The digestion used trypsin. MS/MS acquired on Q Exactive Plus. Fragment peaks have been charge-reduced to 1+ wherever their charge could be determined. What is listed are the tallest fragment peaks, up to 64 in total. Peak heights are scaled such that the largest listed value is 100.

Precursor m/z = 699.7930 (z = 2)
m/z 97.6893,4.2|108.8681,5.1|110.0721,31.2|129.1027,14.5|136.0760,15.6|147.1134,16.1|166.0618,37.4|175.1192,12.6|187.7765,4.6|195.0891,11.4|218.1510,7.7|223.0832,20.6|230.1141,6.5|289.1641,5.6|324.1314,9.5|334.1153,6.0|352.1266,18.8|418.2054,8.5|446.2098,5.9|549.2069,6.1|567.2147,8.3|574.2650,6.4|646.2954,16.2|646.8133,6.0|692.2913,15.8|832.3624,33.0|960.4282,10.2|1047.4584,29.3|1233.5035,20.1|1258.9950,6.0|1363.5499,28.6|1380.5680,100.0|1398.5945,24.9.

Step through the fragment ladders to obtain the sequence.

A precursor at m/z 699.7930 with charge 2+ means a neutral mass of 1397.571 Da.

y ions read from the C-terminal end; the starting point is water plus a proton (19.018):
y1 175.1192: +156.1014 = R
y2 289.1641: +114.0449 = N
y3 418.2054: +129.0413 = E
y5 646.2954: +228.0900 = possibly M + P, or N + N
y6 832.3624: +186.0670 = W
y7 960.4282: +128.0658 = Q
y8 1047.4584: +87.0302 = S
y10 1233.5035: +186.0451 = possibly A + D, or E + G
From the last y ion to the intact peptide (MH+): 165.08 = H with the terminal +27.99

Take a proton (1.007) as the start and read the b series from the N-terminus:
b1 166.0618: +165.0545 = H with the terminal +27.99
b2 223.0832: +57.0214 = G
b3 352.1266: +129.0434 = E
b5 567.2147: +215.0881 = possibly N + T, or Q + S

Reading, N- to C-terminus: (fo)-HGESQW[gap 228.0900]ENR (unresolved stretches are given as masses).

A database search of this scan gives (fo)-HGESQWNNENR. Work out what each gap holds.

228.0900: NN, 228.086 by calculation
The peptide's calculated mass is 1397.571 Da.

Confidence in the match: fairly confident, 90%
Assignments:
- 110.07: immonium H
- 166.06: b1
- 175.12: y1
- 195.09: a2
- 223.08: b2
- 289.16: y2
- 324.13: a3
- 334.12: b3-H2O
- 352.13: b3
- 418.21: y3
- 549.21: b5-H2O
- 567.21: b5
- 646.30: y5
- 832.36: y6
- 960.43: y7
- 1047.46: y8
- 1233.50: y10